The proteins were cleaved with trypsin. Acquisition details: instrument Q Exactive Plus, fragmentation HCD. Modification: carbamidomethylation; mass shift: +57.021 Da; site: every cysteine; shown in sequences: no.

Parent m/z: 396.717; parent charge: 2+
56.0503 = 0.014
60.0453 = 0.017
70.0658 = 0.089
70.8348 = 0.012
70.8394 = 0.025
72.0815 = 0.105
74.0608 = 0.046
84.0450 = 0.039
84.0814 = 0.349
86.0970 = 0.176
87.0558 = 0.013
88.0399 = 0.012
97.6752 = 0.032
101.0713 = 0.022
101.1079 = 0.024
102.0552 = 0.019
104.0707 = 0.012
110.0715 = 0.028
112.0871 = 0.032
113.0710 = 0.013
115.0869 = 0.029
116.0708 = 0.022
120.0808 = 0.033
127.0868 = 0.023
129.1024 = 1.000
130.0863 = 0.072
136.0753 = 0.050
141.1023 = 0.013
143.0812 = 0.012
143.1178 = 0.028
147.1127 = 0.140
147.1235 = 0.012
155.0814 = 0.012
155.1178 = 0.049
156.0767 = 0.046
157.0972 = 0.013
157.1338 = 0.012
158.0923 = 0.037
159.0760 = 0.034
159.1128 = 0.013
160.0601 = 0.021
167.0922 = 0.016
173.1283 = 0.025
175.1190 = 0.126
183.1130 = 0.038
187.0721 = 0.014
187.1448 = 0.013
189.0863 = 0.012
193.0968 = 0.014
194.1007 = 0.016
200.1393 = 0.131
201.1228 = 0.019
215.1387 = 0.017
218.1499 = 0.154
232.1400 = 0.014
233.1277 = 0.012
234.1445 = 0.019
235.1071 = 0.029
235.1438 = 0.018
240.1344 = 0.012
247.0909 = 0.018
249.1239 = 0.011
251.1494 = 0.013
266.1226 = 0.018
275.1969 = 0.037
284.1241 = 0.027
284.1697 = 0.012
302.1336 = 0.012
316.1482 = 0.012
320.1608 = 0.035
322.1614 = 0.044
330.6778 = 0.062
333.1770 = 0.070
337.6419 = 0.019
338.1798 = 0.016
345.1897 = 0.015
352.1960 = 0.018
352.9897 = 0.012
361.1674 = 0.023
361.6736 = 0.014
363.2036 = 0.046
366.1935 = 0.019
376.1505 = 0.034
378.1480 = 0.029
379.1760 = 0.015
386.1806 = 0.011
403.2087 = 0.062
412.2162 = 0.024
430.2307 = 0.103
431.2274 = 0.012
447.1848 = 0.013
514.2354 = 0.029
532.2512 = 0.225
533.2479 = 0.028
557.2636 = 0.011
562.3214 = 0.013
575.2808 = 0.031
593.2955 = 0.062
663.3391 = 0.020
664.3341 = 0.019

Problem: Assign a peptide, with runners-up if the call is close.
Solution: KAYPN[Deamidated]AK
P(correct): 99%
Alternative assignments: n/a

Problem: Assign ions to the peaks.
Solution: 147.1127 [y1]; 218.1499 [y2]; 333.1770 [y3]; 430.2307 [y4]; 593.2955 [y5]; 664.3341 [y6]; 200.1393 [b2]; 363.2036 [b3]; 575.2808 [b5]; 129.1024 [y1-H2O]; 130.0863 [y1-NH3]; 201.1228 [y2-NH3]; 316.1482 [y3-NH3]; 412.2162 [y4-H2O]; 183.1130 [b2-NH3]; 345.1897 [b3-H2O]; 101.1079 [a1]; 284.1241 [internal PN[Deamidated]A]; 376.1505 [internal YPN[Deamidated]]; 447.1848 [internal AYPN[Deamidated]]; 70.0658 [imm. P]; 84.0814 [imm. K-NH3]; 136.0753 [imm. Y]

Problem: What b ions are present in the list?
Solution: b2, b3 and b5.

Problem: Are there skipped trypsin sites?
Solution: n = 1; after K1.

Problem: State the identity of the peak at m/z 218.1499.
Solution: m/z 218.1499 represents y2, namely the last 2 residues (AK), charge 1+.

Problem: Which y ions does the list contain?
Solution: y1, y2, y3, y4, y5 and y6.